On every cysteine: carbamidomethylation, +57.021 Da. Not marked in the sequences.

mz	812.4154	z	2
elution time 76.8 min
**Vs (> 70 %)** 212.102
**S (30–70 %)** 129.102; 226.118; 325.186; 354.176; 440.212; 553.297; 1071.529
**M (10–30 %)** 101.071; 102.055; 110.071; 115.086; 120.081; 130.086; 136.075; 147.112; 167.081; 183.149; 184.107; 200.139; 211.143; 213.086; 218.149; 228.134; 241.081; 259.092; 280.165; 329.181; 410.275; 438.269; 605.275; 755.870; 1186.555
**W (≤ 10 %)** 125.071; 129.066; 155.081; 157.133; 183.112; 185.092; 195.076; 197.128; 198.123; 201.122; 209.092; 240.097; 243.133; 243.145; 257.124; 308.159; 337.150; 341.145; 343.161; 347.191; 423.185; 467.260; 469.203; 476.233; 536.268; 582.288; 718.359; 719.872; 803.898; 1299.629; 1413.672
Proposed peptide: LPNIDPQQIEEEAK
Probability: 0.99
Elemental formula: C70H114N18O26
Error: +0.7 ppm
Matched intensity: 58%
Cleavages seen: 11 of 13
From protein: BMA-LAM-2, isoform d (bma-lam-2, A0A0J9XNX7)
Taxon: Brugia malayi
Precursor neutral mass: 1622.816 Da
Fragment matches:
mz,ion
1071.529,y(9)
325.186,b(3)
440.212,int PNID
354.176,int PQQ
553.297,b(5)
129.102,y(1)-H2O
211.143,b(2)
1186.555,y(10)
147.112,y(1)
130.086,y(1)-NH3
218.149,y(2)
183.149,a(2)
101.071,imm. Q
200.139,y(2)-H2O
755.870,y(13)^2
102.055,imm. E
410.275,a(4)
438.269,b(4)
605.275,y(5)
329.181,y(3)-H2O
536.268,y(9)^2
308.159,b(3)-NH3
1299.629,y(11)
476.233,y(4)
343.161,int NID
201.122,y(2)-NH3
803.898,p-NH3^2
469.203,int DPQQ
467.260,int PQQI
1413.672,y(12)
347.191,y(3)
718.359,y(6)
341.145,int DPQ

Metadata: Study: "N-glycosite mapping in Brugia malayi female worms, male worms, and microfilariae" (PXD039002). Species sampled: Brugia malayi. Sample conditions: material: microfilariae; time: microfilariae; treatment: PNGase F deglycosylation in 18O water; extract: total tryptic peptides (no enrichment). The sample was digested using trypsin. Peptides were fragmented with HCD and the spectra were recorded on Q Exactive.